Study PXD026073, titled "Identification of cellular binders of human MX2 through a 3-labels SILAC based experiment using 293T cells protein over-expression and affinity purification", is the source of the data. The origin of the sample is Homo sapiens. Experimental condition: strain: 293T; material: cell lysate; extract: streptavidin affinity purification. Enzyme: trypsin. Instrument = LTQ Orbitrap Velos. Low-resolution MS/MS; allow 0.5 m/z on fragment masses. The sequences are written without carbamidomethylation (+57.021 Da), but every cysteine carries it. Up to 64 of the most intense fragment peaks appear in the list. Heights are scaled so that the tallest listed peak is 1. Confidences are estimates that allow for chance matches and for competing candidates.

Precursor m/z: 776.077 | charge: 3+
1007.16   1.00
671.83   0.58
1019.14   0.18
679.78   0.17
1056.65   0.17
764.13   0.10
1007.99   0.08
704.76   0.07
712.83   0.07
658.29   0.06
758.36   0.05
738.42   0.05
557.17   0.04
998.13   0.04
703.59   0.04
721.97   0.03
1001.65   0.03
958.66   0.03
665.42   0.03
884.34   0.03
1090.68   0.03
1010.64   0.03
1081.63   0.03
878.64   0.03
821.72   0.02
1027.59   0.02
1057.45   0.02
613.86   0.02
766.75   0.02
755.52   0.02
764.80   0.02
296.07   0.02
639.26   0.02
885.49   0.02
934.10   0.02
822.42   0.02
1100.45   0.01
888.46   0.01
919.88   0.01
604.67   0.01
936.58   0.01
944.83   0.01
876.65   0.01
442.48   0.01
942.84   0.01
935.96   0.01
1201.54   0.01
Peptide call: (+42.01)-ATVPCLAEKLTSELITHICK
Confidence: 80%
Lower-ranked matches: another sequence or form (confidence 20%)
Peak labels: y4 = 557.17 | y5 = 658.29 | y10 = 1201.54 | y14++ = 821.72 | y15++ = 878.64 | y16++ = 958.66 | y17++ = 1007.16 | y17+++ = 671.83 | y18++ = 1056.65 | y18+++ = 704.76 | b18++ = 1010.64 | b19++ = 1090.68 | y17-H2O++ = 998.13 | b18-H2O++ = 1001.65 | b19-H2O++ = 1081.63